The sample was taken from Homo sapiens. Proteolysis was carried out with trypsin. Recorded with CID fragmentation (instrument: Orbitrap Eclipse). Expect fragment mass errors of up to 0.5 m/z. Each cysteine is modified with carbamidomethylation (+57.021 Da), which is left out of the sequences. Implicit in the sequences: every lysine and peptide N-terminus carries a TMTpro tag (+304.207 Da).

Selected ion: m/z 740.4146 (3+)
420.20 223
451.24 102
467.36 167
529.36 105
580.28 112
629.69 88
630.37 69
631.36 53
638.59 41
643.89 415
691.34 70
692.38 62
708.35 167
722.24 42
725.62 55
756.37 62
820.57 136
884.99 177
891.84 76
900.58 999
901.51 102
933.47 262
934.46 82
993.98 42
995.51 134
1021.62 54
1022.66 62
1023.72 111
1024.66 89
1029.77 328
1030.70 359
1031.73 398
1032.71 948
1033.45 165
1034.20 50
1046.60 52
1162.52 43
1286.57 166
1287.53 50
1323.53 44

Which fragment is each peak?
451.24 y1 +K; 580.28 y2 +E; 708.35 y3 +Q; 933.47 y5 +PQ; 467.36 y5^2; 1162.52 y7 +TQ; 900.58 y13^2; 420.20 b1 +D; 529.36 b7^2; 1286.57 b9 +TQ; 643.89 b9^2; 756.37 b11^2 +PQ; 820.57 b12^2 +Q; 884.99 b13^2 +E; 691.34 y3-NH3; 630.37 b3-NH3; 934.46 y5+i; 1287.53 b9+i

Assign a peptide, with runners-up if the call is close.
DARPALETQPQQEK (99%)

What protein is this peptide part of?
Soluble lamin-associated protein of 75 kDa (FAM169A, Q9Y6X4), residues 402 to 415.

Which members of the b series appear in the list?
b1, b7, b9, b11, b12 and b13.

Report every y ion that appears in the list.
y1, y2, y3, y5, y7 and y13.

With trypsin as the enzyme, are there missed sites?
None.